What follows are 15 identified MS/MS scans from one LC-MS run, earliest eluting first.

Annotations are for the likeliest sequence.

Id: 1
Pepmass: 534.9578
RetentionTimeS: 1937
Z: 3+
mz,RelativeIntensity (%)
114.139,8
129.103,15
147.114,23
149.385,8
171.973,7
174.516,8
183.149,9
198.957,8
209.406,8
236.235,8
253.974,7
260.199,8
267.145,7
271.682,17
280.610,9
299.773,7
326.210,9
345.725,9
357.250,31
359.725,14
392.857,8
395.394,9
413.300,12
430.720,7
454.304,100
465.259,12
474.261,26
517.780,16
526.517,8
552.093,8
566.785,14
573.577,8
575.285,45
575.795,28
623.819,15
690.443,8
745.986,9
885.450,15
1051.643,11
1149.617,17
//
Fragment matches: y(1) +K = 147.114, y(2) +L = 260.199, y(3) +P = 357.250, y(4) +P = 454.304, y(9) = 885.450, b(3) +KRK = 413.300, b(6)++ +FSA = 359.725, b(9)++ +GGD = 474.261, b(10)++ +S = 517.780, b(11)++ +D = 575.285, b(12)++ +P = 623.819, y(1)-H2O = 129.103, b(4)-H2O++ = 271.682, b(9)-H2O++ = 465.259, b(11)-NH3++ = 566.785
Best candidate: KRKFSAGGDSDPPLK (0.99)
Formula: C70H115N21O22
Share of listed intensity explained: 61%

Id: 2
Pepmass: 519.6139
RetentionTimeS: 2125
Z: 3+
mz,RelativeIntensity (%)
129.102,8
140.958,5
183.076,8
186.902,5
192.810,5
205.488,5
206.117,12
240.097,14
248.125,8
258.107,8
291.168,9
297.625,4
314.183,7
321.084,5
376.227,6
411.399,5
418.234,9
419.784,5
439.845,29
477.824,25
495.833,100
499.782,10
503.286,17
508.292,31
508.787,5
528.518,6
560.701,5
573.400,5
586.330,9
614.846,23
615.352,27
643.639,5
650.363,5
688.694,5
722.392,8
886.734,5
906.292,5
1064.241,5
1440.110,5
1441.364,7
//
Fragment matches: y(11)++ = 508.292, y(13)++ +GV = 586.330, y(14)++ +G = 614.846, y(15)++ +A = 650.363, y(17)++ +SG = 722.392, b(3) +(ac)-ASG = 258.107, y(11)-NH3++ = 499.782, b(2)-H2O = 183.076, b(3)-H2O = 240.097, y(14)++ isotope = 615.352
Best candidate: (ac)-ASGAGGVGGGGGGKIRTR (0.90)
Formula: C62H109N25O22
Share of listed intensity explained: 30%

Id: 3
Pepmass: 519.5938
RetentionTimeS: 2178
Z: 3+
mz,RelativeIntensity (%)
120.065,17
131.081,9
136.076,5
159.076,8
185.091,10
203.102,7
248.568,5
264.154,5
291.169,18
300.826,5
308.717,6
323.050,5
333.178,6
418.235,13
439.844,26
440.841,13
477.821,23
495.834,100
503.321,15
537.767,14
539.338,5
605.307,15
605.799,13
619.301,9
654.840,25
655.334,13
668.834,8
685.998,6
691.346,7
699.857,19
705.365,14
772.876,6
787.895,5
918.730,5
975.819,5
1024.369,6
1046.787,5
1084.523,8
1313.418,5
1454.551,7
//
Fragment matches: y(1) +T = 120.065, y(10) = 1084.523, y(13)++ +ASR = 699.857, b(2) +GT = 159.076, b(11)++ = 537.767, b(12)++ +Y = 619.301, b(13)++ +V = 668.834, y(2)-H2O = 203.102, y(12)-H2O++ = 655.334, y(13)-NH3++ = 691.346, a(2) = 131.081, immonium Y = 136.076
Best candidate: GTASRPSSSRSYVTT (0.90)
Formula: C63H105N21O25
Share of listed intensity explained: 25%

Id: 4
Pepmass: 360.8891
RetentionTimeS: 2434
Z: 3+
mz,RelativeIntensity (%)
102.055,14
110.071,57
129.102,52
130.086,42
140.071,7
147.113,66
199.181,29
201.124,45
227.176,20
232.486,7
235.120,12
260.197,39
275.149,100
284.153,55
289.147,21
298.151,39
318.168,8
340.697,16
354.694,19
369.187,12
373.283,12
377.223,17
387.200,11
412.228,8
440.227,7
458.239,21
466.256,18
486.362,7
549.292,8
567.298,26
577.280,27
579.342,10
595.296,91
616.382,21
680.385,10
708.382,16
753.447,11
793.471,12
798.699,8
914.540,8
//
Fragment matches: y(1) +K = 147.113, y(2) +L = 260.197, y(3) +L = 373.283, y(4) +L = 486.362, b(3) +ETR = 387.200, b(4) +A = 458.239, b(5) +H = 595.296, b(5)++ = 298.151, b(6) +L = 708.382, b(6)++ = 354.694, y(1)-H2O = 129.102, y(1)-NH3 = 130.086, b(3)-H2O = 369.187, b(4)-H2O = 440.227, b(5)-H2O = 577.280, b(5)-H2O++ = 289.147, a(1) = 102.055, a(5) = 567.298, a(6) = 680.385, LL-CO internal = 199.181, LL internal = 227.176, TRAH internal = 466.256, immonium H = 110.071
Best candidate: ETRAHLLLK (0.99)
Formula: C48H85N15O13
Share of listed intensity explained: 65%

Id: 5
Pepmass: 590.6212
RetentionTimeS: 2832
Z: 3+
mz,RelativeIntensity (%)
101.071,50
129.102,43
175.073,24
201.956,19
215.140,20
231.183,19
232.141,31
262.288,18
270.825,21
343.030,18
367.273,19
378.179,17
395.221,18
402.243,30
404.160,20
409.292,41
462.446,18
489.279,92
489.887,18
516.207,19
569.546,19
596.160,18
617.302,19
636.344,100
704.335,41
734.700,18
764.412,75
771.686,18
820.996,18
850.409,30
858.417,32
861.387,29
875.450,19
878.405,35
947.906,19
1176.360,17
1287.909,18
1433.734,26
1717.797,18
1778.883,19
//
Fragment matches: y(2) +GR = 232.141, y(4) +GI = 402.243, y(5) +S = 489.279, y(6) +F = 636.344, y(7) +Q = 764.412, b(6) = 617.302, b(7) +S = 704.335, b(9) +SS = 878.405, y(8)-NH3 = 875.450, a(9) = 850.409, immonium Q = 101.071
Best candidate: TGRSSQSSSQQFSGIGR (0.99)
Formula: C70H116N26O28
Share of listed intensity explained: 46%

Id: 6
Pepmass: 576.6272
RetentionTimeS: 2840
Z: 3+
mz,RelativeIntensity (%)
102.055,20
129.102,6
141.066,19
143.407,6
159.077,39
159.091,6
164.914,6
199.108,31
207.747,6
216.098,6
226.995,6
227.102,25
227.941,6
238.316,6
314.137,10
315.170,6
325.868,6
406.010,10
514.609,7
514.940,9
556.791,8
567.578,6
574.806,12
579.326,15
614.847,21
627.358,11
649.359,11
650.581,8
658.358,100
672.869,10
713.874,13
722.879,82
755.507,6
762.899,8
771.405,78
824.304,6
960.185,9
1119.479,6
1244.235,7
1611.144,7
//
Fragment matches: y(11)++ = 579.326, y(12)++ +A = 614.847, y(13)++ +S = 658.358, y(14)++ +E = 722.879, y(15)++ +P = 771.405, y(15)+++ = 514.609, y(1)-H2O = 102.055, y(13)-H2O++ = 649.359, y(14)-H2O++ = 713.874, y(15)-NH3++ = 762.899, a(2) = 159.077, EP-CO internal = 199.108, QS internal = 216.098, EP internal = 227.102, PES internal = 314.137, y(15)+++ isotope = 514.940
Best candidate: GEPESAGPSRAVRQSVT (0.90)
Formula: C70H118N24O27
Share of listed intensity explained: 72%

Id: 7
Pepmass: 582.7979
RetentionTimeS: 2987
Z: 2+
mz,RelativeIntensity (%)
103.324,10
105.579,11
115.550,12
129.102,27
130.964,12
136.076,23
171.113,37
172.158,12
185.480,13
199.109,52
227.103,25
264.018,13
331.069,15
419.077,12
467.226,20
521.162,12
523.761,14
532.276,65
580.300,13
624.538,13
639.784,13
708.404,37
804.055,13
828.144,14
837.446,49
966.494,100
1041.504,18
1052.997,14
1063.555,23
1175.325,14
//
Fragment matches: y(3) +REY = 467.226, y(5) +KI = 708.404, y(6) +E = 837.446, y(7) +E = 966.494, y(8) +P = 1063.555, y(8)++ = 532.276, b(2) +TP = 199.109, y(8)-NH3++ = 523.761, a(2) = 171.113, PE internal = 227.103, immonium Y = 136.076
Best candidate: TPEEKIREY (0.99)
Formula: C51H81N13O18
Share of listed intensity explained: 63%

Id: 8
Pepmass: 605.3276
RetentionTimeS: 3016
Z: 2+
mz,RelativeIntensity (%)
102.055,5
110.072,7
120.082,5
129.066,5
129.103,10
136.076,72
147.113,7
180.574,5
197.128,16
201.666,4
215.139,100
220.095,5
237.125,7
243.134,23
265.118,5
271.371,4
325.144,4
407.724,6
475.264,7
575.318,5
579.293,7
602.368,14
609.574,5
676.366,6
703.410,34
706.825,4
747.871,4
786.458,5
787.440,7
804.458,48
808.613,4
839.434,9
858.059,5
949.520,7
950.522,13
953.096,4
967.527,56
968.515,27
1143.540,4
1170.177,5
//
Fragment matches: y(1) +K = 147.113, y(5) = 602.368, y(6) +T = 703.410, y(7) +T = 804.458, y(8) +Y = 967.527, b(2) +EI = 243.134, y(1)-H2O = 129.103, y(7)-H2O = 786.458, y(7)-NH3 = 787.440, y(8)-H2O = 949.520, y(8)-H2O++ = 475.264, a(1) = 102.055, a(2) = 215.139, YT-CO internal = 237.125, YT internal = 265.118, immonium Y = 136.076
Best candidate: EIYTTGRLEK (0.99)
Formula: C53H88N14O18
Share of listed intensity explained: 71%

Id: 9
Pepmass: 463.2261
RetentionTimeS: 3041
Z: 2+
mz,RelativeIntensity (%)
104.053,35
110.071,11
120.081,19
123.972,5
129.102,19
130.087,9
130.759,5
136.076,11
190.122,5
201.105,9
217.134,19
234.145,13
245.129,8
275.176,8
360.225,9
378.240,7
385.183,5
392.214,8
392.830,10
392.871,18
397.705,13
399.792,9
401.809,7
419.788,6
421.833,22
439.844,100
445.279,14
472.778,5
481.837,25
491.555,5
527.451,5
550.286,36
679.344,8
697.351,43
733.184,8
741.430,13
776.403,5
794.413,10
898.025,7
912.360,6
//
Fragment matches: y(2) +SK = 234.145, y(4) +GT = 392.214, y(6) +GT = 550.286, y(7) +F = 697.351, y(8)++ +P = 397.705, y(1)-H2O = 129.102, y(1)-NH3 = 130.087, y(7)-H2O = 679.344, a(2) = 201.105, immonium M = 104.053, immonium F = 120.081
Best candidate: MPFGTGTSK (0.99)
Formula: C40H64N10O13S
Share of listed intensity explained: 37%

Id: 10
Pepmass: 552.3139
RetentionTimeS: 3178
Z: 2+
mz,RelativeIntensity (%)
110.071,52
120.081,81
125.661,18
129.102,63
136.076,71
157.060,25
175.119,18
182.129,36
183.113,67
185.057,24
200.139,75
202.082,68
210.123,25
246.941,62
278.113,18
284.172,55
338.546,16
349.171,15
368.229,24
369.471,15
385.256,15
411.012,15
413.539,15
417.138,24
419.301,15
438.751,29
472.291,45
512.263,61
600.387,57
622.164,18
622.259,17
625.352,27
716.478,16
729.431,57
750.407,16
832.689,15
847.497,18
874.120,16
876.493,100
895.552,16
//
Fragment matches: y(1) +R = 175.119, y(3) +PL = 385.256, y(4) +S = 472.291, y(5) +K = 600.387, y(6) +E = 729.431, y(7) +F = 876.493, y(7)++ = 438.751, y(3)-NH3 = 368.229, b(2)-H2O = 210.123, a(2) = 200.139, immonium F = 120.081
Best candidate: QVFEKSPLR (0.99)
Formula: C50H82N14O14
Share of listed intensity explained: 37%

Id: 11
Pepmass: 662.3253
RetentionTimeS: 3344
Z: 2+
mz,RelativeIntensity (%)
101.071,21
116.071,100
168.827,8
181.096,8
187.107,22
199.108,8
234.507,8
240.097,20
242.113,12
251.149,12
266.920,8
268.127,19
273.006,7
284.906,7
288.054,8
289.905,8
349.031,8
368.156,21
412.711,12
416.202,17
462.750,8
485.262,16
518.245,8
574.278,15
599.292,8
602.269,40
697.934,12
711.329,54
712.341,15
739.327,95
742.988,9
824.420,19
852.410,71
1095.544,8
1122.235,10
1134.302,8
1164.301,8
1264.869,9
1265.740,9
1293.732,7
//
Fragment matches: y(1) +P = 116.071, y(2) +A = 187.107, b(2) +(pyro)-QQ = 240.097, b(3) +Q = 368.156, b(5) +PH = 602.269, b(6) +H = 739.327, b(7) +I = 852.410, a(6) = 711.329, a(7) = 824.420, PT-H2O internal = 181.096, PT internal = 199.108, HI internal = 251.149, PHHI internal = 485.262, immonium Q = 101.071
Best candidate: (pyro)-QQQPHHIPTSAP (0.99)
Formula: C58H86N18O18
Share of listed intensity explained: 67%

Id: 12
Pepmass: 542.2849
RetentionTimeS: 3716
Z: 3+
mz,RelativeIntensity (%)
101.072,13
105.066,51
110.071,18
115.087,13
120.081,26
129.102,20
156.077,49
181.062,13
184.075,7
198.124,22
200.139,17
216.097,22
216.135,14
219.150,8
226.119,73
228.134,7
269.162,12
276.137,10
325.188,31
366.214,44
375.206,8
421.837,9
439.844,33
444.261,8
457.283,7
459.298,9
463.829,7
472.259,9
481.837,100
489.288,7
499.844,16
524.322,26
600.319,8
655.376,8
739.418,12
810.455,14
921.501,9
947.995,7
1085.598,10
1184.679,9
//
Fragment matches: y(1) +H = 156.077, y(2) +L = 269.162, y(3) +P = 366.214, y(7) = 739.418, y(8) +A = 810.455, b(2) +SQ = 216.097, PQV internal = 325.188, QVF internal = 375.206, PQVF internal = 472.259, PQVFQ internal = 600.319, immonium Q = 101.072, immonium H = 110.071, immonium F = 120.081
Best candidate: SQPQVFQAGTSKPLH (0.90)
Formula: C72H113N21O22
Share of listed intensity explained: 34%

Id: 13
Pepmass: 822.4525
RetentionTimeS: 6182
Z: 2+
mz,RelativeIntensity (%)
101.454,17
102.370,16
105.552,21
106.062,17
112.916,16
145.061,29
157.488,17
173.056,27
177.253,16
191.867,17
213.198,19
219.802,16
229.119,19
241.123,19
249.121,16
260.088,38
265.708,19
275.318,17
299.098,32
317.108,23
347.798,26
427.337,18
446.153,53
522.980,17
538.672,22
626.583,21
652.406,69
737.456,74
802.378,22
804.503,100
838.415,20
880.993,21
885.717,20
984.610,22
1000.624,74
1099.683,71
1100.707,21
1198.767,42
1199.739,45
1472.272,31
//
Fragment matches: y(9) = 1000.624, y(10) +V = 1099.683, y(11) +V = 1198.767, b(2) +DG = 173.056, b(3) +S = 260.088, b(4) +G = 317.108, b(5) +E = 446.153, b(4)-H2O = 299.098, a(2) = 145.061
Best candidate: DGSGEVVLSRKVLLDG (0.90)
Formula: C70H122N20O25
Share of listed intensity explained: 32%

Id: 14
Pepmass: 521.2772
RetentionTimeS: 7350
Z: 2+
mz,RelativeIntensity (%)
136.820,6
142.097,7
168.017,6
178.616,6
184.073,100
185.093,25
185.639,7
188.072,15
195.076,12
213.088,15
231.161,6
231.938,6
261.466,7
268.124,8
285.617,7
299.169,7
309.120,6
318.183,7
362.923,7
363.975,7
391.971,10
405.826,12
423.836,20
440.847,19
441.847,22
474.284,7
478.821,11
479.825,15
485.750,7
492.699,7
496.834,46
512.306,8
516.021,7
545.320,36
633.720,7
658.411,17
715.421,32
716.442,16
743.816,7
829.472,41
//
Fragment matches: y(2) +LW = 318.183, y(3) +R = 474.284, y(4) +A = 545.320, y(5) +L = 658.411, y(7) +NG = 829.472, b(2) +DP = 213.088, b(2)-H2O = 195.076, b(3)-H2O = 309.120, a(2) = 185.093
Best candidate: DPNGLARLW (0.99)
Formula: C47H72N14O13
Share of listed intensity explained: 27%

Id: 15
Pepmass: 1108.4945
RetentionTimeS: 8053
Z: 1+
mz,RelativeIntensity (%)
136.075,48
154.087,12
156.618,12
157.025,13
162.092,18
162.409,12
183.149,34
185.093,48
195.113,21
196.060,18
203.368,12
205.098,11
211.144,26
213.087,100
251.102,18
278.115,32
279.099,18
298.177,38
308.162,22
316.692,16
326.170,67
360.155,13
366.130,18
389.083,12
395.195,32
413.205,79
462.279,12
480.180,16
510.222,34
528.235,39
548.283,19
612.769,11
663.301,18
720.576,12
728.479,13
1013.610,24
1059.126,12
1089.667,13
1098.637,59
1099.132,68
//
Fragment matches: y(1) +W = 205.098, b(2) +DP = 213.087, b(3) +L = 326.170, b(4) +S = 413.205, b(5) +D = 528.235, b(4)-H2O = 395.195, b(5)-H2O = 510.222, a(2) = 185.093, a(3) = 298.177, PL-CO internal = 183.149, PL internal = 211.144, DY-CO internal = 251.102, YN internal = 278.115, DY internal = 279.099, SDY internal = 366.130, immonium Y = 136.075
Best candidate: DPLSDYNVW (0.99)
Formula: C51H69N11O17
Share of listed intensity explained: 58%

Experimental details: The biological source of the sample is Homo sapiens. Cell lysis, HLA class I capture with W6/32 or HLA-DR capture with L243 on Protein A Sepharose, acetic acid elution, MWCO filtration, C18 StageTip desalting; nanoLC-MS/MS on in-house C18 columns, Orbitrap Elite (patients) or Fusion Lumos (cell lines). Experimental condition: material: peripheral blood mononuclear cells; clinical group: acute myeloid leukemia; extract: HLA-bound peptides (immunoprecipitation). Proteolytic digestion was not part of the sample preparation. Spectra were acquired by HCD fragmentation.